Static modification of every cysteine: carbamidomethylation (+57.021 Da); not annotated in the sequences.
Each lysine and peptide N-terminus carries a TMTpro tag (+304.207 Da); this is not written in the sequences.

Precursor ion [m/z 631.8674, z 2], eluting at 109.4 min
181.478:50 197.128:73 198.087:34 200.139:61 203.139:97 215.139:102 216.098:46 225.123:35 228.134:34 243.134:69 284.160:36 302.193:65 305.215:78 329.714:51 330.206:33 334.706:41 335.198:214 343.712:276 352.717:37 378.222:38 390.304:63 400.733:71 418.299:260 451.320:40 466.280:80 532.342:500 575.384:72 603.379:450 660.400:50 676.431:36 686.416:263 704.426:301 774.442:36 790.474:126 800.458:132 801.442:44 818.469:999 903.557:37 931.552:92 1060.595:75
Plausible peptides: {"LNATNIELA": "high"}
Modifications: only the fixed ones
Bonds covered: 7 of 8
Measured neutral mass: 1261.720 Da
Peptide ends: one end was not made by the enzyme
Peak labels:
* 818.469 = b5
* 532.342 = b2
* 603.379 = b3
* 704.426 = b4
* 686.416 = b4-H2O
* 418.299 = b1
* 800.458 = b5-H2O
* 790.474 = a5
* 215.139 = internal IE-CO
* 203.139 = y2
* 931.552 = b6
* 305.215 = cleaved tag
* 1060.595 = b7
* 575.384 = a3
* 243.134 = internal IE
* 390.304 = a1
* 200.139 = internal NI-CO
* 216.098 = internal TN
* 801.442 = b5-NH3
* 903.557 = a6
* 676.431 = a4
* 225.123 = internal IE-H2O
* 198.087 = internal TN-H2O
* 228.134 = internal NI

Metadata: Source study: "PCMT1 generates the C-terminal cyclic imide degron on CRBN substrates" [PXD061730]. Species listed for the study: Homo sapiens and Mus musculus. Sample details: run type: fraction series; material: hippocampus; tmt channels: wild type and Crbn knockout mice (4 each); fraction: 4. Enzyme used for proteolysis: trypsin. Which instrument and fragmentation? Orbitrap Eclipse and HCD.